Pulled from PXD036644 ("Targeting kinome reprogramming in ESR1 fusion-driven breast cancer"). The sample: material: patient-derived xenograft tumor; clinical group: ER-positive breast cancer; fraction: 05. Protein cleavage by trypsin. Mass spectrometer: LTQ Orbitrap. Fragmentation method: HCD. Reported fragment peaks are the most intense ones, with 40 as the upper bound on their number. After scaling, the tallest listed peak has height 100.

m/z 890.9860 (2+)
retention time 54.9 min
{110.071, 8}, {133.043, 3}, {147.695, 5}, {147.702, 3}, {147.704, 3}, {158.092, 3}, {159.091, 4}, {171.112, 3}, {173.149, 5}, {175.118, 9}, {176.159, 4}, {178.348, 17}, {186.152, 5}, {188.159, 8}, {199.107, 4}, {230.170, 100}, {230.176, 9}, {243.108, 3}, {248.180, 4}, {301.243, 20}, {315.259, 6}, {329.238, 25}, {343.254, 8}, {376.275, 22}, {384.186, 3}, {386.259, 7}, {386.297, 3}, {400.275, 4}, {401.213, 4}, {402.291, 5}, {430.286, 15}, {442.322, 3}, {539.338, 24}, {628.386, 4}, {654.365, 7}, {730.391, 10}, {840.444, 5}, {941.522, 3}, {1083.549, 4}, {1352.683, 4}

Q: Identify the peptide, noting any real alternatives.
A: [TMT6plex]-VTPTANQWDYK[TMT6plex]
Match probability: 99%

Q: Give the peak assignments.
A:
cleaved tag 230.170
b1 329.238
y2 539.338
y1 376.275
a1 301.243
b2 430.286
y3 654.365
a2 402.291
y4 840.444
Imm-W 159.091
b4 628.386
internal PTAN 384.186
b7 941.522